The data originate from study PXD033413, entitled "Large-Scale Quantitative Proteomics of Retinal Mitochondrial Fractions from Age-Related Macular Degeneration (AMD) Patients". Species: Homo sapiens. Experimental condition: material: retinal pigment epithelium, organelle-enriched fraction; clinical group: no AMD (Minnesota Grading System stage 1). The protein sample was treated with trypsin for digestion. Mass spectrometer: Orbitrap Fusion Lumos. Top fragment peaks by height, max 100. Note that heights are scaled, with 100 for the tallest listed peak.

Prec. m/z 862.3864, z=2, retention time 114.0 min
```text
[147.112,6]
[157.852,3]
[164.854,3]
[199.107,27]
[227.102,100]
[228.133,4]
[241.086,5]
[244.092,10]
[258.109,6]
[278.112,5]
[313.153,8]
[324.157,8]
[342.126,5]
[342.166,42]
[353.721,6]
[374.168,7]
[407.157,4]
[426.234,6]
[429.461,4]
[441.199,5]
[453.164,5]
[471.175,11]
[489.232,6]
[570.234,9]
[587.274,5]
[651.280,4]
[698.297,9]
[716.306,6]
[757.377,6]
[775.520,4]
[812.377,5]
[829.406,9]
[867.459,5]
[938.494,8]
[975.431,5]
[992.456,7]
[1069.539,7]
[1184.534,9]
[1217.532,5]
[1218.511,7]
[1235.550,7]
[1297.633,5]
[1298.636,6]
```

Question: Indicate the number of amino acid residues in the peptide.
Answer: A total of 14 residues.

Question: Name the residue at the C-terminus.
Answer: Proline [P].

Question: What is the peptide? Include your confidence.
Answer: {"QETEVELYNEFPEP": "99%"}

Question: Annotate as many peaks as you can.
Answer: 227.102 -> y2-H2O | 241.086 -> b2-NH3 | 244.092 -> int NE | 258.109 -> b2 | 278.112 -> int YN | 324.157 -> y3-H2O | 342.126 -> b3-NH3 | 342.166 -> y3 | 407.157 -> int YNE | 471.175 -> b4-NH3 | 489.232 -> y4 | 570.234 -> b5-NH3 | 587.274 -> b5 | 698.297 -> b6-H2O | 716.306 -> b6 | 812.377 -> b7-NH3 | 829.406 -> b7 | 975.431 -> b8-NH3 | 992.456 -> b8 | 1217.532 -> b10-H2O | 1218.511 -> b10-NH3 | 1235.550 -> b10

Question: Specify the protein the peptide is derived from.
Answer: Ras-related protein Rab-7a (RAB7A, P51149), residues 176 to 189.

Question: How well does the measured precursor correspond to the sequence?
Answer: Since the calculated m/z is 862.3885, the error works out to -2.4 ppm.

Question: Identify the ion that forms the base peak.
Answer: Assignment for m/z 227.102: y2-H2O, i.e. the last 2 residues (EP), charge 1+ after loss of water.

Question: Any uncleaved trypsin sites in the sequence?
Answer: No site was missed.